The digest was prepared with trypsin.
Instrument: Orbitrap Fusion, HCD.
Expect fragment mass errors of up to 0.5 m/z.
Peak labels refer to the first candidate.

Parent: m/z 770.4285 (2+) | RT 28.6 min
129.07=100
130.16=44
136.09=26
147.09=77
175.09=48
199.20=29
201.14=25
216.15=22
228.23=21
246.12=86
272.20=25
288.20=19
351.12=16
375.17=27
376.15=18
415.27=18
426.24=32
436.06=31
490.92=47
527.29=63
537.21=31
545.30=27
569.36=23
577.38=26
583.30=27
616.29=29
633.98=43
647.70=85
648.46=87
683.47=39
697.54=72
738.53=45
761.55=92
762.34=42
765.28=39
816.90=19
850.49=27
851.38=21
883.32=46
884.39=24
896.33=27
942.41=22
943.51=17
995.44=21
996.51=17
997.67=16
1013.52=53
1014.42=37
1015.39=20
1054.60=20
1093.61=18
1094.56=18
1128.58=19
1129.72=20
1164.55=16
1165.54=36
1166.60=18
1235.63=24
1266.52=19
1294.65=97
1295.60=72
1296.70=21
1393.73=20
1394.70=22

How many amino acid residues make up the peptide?
The peptide is 15 residues long.

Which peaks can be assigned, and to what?
147.09: y1
246.12: y2
375.17: y3
545.30: y5
616.29: y6
942.41: y9
1013.52: y10
1128.58: y11
527.29: b5
995.44: b10
1165.54: b12
583.30: b12(2+)
1294.65: b13
1393.73: b14
697.54: b14(2+)
129.07: y1-H2O
228.23: y2-H2O
761.55: parent-H2O(2+)
1014.42: y10 M+1
1166.60: b12 M+1
1295.60: b13 M+1

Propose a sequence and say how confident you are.
[Gln->pyro-Glu]-QATKDAGRIAGLEVK
ID confidence: 99%

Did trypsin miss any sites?
2 found, after K4 and R8.

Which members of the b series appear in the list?
b5, b10, b12, b13 and b14.

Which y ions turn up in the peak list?
y1, y2, y3, y5, y6, y9, y10 and y11.